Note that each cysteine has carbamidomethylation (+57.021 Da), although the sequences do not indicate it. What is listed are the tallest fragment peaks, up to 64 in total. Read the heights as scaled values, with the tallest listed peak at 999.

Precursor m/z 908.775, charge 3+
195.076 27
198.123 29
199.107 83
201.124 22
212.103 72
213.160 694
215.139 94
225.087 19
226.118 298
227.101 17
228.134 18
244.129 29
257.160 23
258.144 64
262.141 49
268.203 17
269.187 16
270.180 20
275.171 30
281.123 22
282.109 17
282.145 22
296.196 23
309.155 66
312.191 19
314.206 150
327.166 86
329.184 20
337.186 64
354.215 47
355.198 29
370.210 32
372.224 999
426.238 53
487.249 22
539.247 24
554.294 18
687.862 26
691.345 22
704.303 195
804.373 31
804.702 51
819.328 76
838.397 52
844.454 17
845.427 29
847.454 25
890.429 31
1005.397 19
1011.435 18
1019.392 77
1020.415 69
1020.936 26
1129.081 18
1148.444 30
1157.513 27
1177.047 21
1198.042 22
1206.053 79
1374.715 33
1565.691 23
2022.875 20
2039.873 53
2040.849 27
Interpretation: VLTPTQVQHRPTSIEW[+31.9898]DGCDPQK
Confidence in the match: 0.40
Alternative assignments: none of these (0.60)
Annotation: 198.123 int. PQ-CO, 199.107 int. TP, 201.124 int. SI, 213.160 b2, 215.139 int. LT, 226.118 int. PQ, 228.134 int. QV, 244.129 y4 2+, 257.160 y2-H2O, 258.144 y2-NH3, 275.171 y2, 296.196 b3-H2O, 309.155 int. PTQ-H2O, 312.191 int. LTP, 314.206 b3, 327.166 int. PTQ, 329.184 int. TQV, 354.215 y3-H2O, 355.198 y3-NH3, 372.224 y3, 487.249 y4, 554.294 int. PTQVQ, 704.303 y6, 804.373 y20 3+, 804.702 y20 3+ isotope, 819.328 y7, 844.454 b15 2+, 1019.392 y8-H2O, 1177.047 b20 2+, 1206.053 y20 2+

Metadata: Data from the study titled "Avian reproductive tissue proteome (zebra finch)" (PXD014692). This one is from Taeniopygia guttata. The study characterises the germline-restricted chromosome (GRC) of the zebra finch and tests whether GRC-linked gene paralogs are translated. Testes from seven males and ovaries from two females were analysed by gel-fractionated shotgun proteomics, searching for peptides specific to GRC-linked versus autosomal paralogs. Conditions of this sample: run type: fraction series; extract: RIPA buffer protein extract, SDS-PAGE in-gel tryptic digest. Protease: trypsin. Mass spectrometer Q Exactive, fragmentation HCD.